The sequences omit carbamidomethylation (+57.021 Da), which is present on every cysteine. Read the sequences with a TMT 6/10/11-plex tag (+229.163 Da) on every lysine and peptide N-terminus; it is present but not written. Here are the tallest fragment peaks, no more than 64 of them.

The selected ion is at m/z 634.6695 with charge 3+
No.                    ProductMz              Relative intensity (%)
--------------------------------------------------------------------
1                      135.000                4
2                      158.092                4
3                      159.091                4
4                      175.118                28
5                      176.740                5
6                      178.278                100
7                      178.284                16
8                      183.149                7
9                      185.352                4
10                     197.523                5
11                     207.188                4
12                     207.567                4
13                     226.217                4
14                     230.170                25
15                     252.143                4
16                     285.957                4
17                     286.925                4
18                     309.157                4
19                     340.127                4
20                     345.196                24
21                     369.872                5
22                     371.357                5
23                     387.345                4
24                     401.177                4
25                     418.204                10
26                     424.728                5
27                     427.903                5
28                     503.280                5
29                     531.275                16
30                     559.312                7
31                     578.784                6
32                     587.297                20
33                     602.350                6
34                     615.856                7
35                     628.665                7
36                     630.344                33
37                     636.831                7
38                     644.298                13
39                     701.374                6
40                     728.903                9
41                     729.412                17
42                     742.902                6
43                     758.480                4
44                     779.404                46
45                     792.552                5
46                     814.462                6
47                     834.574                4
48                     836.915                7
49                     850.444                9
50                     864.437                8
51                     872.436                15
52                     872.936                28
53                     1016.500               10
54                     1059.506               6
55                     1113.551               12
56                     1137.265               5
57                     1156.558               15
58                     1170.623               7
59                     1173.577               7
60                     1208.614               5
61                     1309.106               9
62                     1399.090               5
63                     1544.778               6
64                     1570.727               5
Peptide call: DWVVPPLSIPENER plus a sodium ion in place of a proton (+21.982 Da), site not determined
Conf.: low, 40%
Close rivals: anything else, low, 60%
Fragment assignments: {"175.12": "y1", "418.20": "y3", "1173.58": "y10", "587.30": "y10++", "636.83": "y11++", "779.40": "y13++", "345.20": "b1", "531.28": "b2", "630.34": "b3", "729.41": "b4", "158.09": "y1-NH3", "401.18": "y3-NH3", "1059.51": "y9-NH3", "1156.56": "y10-NH3", "578.78": "y10-NH3++", "503.28": "a2", "602.35": "a3", "628.67": "parent-H2O+++", "159.09": "immonium W", "230.17": "tag ion"}

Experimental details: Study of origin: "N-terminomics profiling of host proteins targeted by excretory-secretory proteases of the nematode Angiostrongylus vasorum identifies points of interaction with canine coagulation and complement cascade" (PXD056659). Species in the dataset: Canis lupus familiaris and Angiostrongylus vasorum. Recorded for this sample: material: plasma (citrate); health: healthy; tmt channels: Angiostrongylus vasorum ESP-treated and PBS control, 5 dogs each; extract: post-polymer N-terminal peptides (TAILS). Digestion enzyme: trypsin. Fragmentation: HCD; instrument: Orbitrap Fusion Lumos.